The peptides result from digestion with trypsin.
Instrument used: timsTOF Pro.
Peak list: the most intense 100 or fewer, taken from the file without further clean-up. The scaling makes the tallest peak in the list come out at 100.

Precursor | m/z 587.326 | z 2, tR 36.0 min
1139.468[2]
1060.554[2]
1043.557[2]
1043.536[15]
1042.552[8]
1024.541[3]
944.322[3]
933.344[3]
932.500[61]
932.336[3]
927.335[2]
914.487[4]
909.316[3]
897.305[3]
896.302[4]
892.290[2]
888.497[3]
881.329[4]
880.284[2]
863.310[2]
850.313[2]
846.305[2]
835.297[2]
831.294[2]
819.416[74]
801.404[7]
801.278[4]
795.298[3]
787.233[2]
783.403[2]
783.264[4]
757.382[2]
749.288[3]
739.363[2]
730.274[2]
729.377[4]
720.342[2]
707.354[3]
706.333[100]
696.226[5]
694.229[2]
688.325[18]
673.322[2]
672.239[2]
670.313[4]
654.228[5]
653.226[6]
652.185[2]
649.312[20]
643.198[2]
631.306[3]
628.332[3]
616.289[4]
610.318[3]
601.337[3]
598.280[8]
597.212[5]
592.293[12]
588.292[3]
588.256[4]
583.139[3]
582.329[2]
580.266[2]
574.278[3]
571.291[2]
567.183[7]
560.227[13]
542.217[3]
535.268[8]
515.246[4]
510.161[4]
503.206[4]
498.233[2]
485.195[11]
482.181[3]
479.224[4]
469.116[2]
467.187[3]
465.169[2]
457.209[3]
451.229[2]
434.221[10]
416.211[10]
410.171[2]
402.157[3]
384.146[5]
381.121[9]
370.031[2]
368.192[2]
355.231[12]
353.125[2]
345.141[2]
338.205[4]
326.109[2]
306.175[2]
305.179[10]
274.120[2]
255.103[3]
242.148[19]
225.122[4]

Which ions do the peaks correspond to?
225.122 is b2-NH3 | 242.148 is b2 | 305.179 is y3 | 338.205 is b3-NH3 | 345.141 is int GGTE | 355.231 is b3 | 416.211 is y4-H2O | 434.221 is y4 | 535.268 is y5 | 574.278 is y6-H2O | 592.293 is y6 | 631.306 is y7-H2O | 649.312 is y7 | 688.325 is y8-H2O | 706.333 is y8 | 801.404 is y9-H2O | 819.416 is y9 | 914.487 is y10-H2O | 932.500 is y10 | 1042.552 is y11-H2O | 1043.536 is y11-NH3 | 1043.557 is y11-H2O isotope | 1060.554 is y11

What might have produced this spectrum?
1) IQLLGGGTETGK (prob. 0.99)

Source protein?
VWFA domain-containing protein (A0A8C9XHF1, Sander lucioperca), residues 104 to 115.

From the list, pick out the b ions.
b2 and b3.

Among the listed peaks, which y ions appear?
y3, y4, y5, y6, y7, y8, y9, y10 and y11.